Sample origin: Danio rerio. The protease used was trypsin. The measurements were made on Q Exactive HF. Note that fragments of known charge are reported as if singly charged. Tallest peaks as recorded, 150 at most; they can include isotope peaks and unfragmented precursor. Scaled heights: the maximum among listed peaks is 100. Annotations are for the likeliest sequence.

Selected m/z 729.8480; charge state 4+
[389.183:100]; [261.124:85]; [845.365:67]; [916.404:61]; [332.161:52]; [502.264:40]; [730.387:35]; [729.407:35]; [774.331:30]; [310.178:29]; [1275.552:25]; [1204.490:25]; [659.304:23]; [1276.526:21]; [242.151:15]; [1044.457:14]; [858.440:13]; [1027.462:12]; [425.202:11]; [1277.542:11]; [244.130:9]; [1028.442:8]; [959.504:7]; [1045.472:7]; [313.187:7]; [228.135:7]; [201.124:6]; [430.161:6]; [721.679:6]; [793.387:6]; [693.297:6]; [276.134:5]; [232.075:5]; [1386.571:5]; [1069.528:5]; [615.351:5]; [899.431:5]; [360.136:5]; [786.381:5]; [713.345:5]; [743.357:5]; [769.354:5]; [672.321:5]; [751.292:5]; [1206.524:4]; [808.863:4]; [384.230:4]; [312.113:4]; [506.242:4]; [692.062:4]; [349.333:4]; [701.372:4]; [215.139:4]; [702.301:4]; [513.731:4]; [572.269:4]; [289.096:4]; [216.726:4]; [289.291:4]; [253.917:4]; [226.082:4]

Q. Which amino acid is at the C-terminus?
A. Lysine, symbol K.

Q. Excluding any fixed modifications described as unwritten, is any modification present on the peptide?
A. Yes. Reportable: acetylation on the N-terminus and carbamidomethylation on C18.

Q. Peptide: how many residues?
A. Peptide length = 27 residues.

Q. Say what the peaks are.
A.
* 310.178 = y2
* 425.202 = y3
* 572.269 = y4
* 659.304 = y5
* 774.331 = y6
* 845.365 = y7
* 916.404 = y8
* 1044.457 = y9
* 1204.490 = y10
* 1275.552 = y11
* 702.301 = y12 2+
* 261.124 = b2
* 332.161 = b3
* 389.183 = b4
* 502.264 = b5
* 615.351 = b6
* 858.440 = b8
* 513.731 = y9-H2O 2+
* 1386.571 = y12-NH3
* 693.297 = y12-H2O 2+
* 1027.462 = b10-NH3
* 215.139 = int. IT
* 228.135 = int. LN
* 232.075 = int. AC[Carbamidomethyl]
* 242.151 = int. LQ
* 244.130 = int. TAA
* 276.134 = int. FAG
* 289.096 = int. C[Carbamidomethyl]Q
* 313.187 = int. ALQ
* 360.136 = int. QAC[Carbamidomethyl]

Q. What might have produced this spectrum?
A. [Acetyl]-AFAGILNEADITAALQAC[Carbamidomethyl]QAADSFDYK (almost certain, 99%)

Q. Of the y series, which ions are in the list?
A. y2, y3, y4, y5, y6, y7, y8, y9, y10, y11 and y12.

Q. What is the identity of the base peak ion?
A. Ion: b4. m/z: 389.183. Corresponds to the first 4 residues (AFAG), charge 1+.